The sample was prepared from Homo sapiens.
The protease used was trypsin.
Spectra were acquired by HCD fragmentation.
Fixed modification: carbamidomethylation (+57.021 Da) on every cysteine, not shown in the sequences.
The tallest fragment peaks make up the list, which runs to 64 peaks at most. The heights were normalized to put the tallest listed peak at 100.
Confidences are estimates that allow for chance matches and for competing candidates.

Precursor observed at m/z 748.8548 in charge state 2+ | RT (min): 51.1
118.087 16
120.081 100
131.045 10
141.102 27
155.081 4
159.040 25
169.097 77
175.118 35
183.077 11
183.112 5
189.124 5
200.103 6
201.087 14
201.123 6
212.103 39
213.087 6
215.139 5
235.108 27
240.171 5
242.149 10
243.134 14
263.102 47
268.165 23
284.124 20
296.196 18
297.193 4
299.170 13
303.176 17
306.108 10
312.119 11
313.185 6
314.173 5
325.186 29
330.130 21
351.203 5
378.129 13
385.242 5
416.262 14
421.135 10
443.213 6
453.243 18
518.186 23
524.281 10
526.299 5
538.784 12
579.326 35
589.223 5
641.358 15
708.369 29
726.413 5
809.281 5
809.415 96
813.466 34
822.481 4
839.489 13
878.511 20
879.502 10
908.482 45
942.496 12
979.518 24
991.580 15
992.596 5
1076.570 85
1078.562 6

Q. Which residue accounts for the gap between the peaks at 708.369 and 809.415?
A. Measured gap 101.046 versus residue mass 101.048: a match to threonine (T).

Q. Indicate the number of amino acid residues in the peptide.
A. It has 12 residues.

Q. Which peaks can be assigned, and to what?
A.
120.08 → immonium F
131.05 → a1
141.10 → internal PA-CO
159.04 → b1
169.10 → internal PA
175.12 → y1
183.11 → internal VT-H2O
201.12 → internal VT
213.09 → internal DP
235.11 → internal FD-CO
242.15 → internal IQ
263.10 → internal FD
268.17 → internal PAV
284.12 → internal DPA
303.18 → y2
306.11 → b2
416.26 → y3
421.14 → b3
518.19 → b4
538.78 → y9++
579.33 → y4
589.22 → b5
708.37 → y5
809.42 → y6
908.48 → y7
979.52 → y8
1076.57 → y9

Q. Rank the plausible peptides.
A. [Carbamyl]-DFDPAVTEYIQR (0.99)

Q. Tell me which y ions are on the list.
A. y1, y2, y3, y4, y5, y6, y7, y8 and y9.

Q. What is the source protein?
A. Fructose-1,6-bisphosphatase 1 (FBP1, P09467), residues 219 to 230.

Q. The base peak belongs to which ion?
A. m/z 120.081 is labelled immonium F, which refers to the immonium ion of phenylalanine.